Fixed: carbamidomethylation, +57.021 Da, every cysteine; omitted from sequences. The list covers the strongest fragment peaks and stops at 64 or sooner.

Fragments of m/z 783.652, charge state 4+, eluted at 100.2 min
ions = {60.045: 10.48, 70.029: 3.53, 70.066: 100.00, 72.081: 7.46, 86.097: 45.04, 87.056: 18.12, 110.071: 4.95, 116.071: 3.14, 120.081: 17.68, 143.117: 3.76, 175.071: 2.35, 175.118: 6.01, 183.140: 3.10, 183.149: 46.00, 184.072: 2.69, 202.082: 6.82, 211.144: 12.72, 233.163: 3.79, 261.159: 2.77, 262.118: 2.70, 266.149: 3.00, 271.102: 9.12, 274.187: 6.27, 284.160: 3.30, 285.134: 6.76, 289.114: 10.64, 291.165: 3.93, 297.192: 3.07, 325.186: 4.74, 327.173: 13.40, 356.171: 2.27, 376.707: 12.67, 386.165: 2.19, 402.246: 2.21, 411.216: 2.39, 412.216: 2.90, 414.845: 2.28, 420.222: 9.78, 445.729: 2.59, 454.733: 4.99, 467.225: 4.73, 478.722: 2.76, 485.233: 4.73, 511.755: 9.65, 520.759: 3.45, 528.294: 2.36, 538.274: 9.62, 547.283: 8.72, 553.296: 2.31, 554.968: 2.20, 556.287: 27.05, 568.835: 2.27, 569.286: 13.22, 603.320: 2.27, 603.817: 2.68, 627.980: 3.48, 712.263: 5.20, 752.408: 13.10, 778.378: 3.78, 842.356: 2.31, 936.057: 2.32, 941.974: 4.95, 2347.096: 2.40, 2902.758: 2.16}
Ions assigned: y_1 +R = 175.118, y_2 +V = 274.187, y_5 +GSE = 547.283, y_18^3 = 627.980, b_2 +HF = 285.134, b_3 +A = 356.171, b_5 +SL = 556.287, b_6^2 +P = 327.173, b_7 +V = 752.408, b_7^2 = 376.707, b_8^2 +S = 420.222, b_10^2 +SN = 520.759, b_11^2 +P = 569.286, b_5-18 = 538.274, b_8-18^2 = 411.216, b_9-18^2 = 454.733, b_10-18^2 = 511.755, a_5 = 528.294, int. SS = 175.071, int. LP-28 = 183.149, int. SN-18 = 184.072, int. SN = 202.082, int. LP = 211.144, int. FI-28 = 233.163, int. FI = 261.159, int. PVS-18 = 266.149, int. SSN-18 = 271.102, int. PVS = 284.160, int. SSN = 289.114, int. NPI = 325.186, int. SSNP = 386.165, int. SNPI = 412.216, int. PVSSN = 485.233, Imm-S = 60.045, Imm-P = 70.066, Imm-V = 72.081, Imm-L/I = 86.097, Imm-N = 87.056, Imm-H = 110.071, Imm-F = 120.081
Top hit: HFASLPVSSNPIPLGGQSHTPAEFIGSEVR
ID confidence: strong, 90%
Molecular formula: C140H215N39O43 | Calculated monoisotopic mass: 3130.5836 Da | Backbone bonds with an ion: 12 of 29 | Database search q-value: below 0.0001 | Protein's organism: Cryptococcus neoformans | Residues the ladder does not order: H1-F2, S4-L5, S9-N10, P13-I25, G26-E28

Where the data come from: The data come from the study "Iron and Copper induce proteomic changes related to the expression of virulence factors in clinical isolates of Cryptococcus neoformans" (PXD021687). The sample was obtained from Cryptococcus neoformans VNI. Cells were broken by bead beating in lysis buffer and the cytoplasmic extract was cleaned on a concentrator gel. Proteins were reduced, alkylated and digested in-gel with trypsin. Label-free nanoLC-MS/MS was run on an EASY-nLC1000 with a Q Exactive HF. Conditions of this sample: strain: clinical isolate 2807 (VNI); material: cytoplasmic protein extract of yeast cells; medium: minimal medium. Digestion: trypsin. MS instrument: Q Exactive HF.